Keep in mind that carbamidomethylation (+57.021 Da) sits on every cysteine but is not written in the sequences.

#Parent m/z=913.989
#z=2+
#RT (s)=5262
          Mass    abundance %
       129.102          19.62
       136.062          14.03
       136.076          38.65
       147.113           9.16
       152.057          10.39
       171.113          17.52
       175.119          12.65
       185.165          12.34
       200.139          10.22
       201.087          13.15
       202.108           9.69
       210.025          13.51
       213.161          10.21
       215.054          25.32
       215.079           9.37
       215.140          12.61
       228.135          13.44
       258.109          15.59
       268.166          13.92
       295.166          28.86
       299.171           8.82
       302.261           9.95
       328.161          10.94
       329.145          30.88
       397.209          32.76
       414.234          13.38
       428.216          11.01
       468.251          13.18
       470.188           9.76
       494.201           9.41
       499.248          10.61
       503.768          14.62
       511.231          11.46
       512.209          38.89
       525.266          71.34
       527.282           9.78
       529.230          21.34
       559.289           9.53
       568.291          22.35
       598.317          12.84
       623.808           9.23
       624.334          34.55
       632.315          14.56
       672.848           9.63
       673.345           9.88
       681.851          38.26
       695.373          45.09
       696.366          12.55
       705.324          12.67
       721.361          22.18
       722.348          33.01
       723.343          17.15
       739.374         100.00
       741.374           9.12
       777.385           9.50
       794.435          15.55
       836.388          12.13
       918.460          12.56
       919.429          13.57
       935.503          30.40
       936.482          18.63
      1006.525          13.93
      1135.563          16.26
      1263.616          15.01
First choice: QAQNSPIPVAEQVAVIY, almost certain, 99%
Modifications: none | Monoisotopic mass: 1825.9574 Da | Matched intensity: 49% | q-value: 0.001 | Protein match: ATP synthase subunit alpha, chloroplastic (atpA, D1J797) | Location: 421-437 | Taxon: Ectocarpus siliculosus | Stretches of unproven order: Q1-Q3, N4-S5, P6-I7, P8-V9, V13-V15, I16-Y17
Peak identities: 739.374 b7, 525.266 internal PVAEQ, 512.209 b5-NH3, 136.076 imm. Y, 624.334 internal PVAEQV, 722.348 b7-NH3, 397.209 internal PVAE, 329.145 internal AEQ, 935.503 b9, 295.166 y2, 721.361 b7-H2O, 529.230 b5, 1135.563 b11, 1263.616 b12, 1006.525 b10, 268.166 internal PVA, 918.460 b9-NH3, 511.231 b5-H2O, 428.216 internal VAEQ, 328.161 b3, 299.171 internal QVA

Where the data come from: The sample material stems from Ectocarpus siliculosus. The study surveys histone post-translational modifications in the brown alga Ectocarpus by mass spectrometry of gel-purified histones. It combines this census with ChIP-seq and RNA-seq of sporophyte and gametophyte generations to relate histone marks to generation-biased gene expression. The deposited runs are identification runs. Sample conditions: strain: Ec32; material: histones from isolated nuclei; extract: acid-extracted histones, SDS-PAGE gel band, protease digest. Proteins were digested with trypsin. The peptide ions were fragmented by HCD; the mass spectrometer was Q Exactive HF-X.